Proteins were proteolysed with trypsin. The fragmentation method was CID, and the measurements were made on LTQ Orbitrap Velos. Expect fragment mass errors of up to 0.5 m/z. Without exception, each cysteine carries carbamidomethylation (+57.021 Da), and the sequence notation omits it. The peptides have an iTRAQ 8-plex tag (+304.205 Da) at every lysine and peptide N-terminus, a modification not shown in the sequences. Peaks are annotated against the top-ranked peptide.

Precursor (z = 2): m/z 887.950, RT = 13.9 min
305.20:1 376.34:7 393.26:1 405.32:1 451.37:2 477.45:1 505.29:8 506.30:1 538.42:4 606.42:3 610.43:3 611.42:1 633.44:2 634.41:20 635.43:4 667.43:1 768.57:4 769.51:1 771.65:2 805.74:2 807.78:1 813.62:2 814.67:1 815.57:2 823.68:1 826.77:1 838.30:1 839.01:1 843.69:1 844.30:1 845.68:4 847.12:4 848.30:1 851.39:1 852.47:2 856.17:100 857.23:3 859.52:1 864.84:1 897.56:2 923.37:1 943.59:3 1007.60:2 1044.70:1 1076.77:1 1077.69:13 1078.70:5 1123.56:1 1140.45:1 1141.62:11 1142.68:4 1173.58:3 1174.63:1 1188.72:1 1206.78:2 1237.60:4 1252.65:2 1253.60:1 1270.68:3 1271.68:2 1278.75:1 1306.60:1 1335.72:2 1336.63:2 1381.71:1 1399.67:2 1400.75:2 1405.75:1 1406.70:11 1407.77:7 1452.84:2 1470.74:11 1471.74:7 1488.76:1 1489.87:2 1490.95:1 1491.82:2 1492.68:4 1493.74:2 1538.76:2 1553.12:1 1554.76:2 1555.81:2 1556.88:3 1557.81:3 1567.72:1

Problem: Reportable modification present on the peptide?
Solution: Yes, it bears oxidation on M5.

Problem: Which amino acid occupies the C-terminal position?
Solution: Lysine (K).

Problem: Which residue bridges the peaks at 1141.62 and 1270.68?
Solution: With a residue mass of 129.04, glutamate (E) matches the gap of 129.06.

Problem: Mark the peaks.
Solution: 538.42 is y2 +SK; 768.57 is y4 +TE; 1141.62 is y7 +PM[+15.9949]E; 1270.68 is y8 +E; 376.34 is b1 +A; 505.29 is b2 +E; 634.41 is b3 +E; 1007.60 is b6 +PM[+15.9949]E; 1237.60 is b8 +TE; 606.42 is a3; 506.30 is b2 isotope; 635.43 is b3 isotope; 769.51 is y4 isotope; 1142.68 is y7 isotope; 1271.68 is y8 isotope

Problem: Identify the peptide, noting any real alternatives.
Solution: AEEPM[+15.9949]ETESK, probability 0.99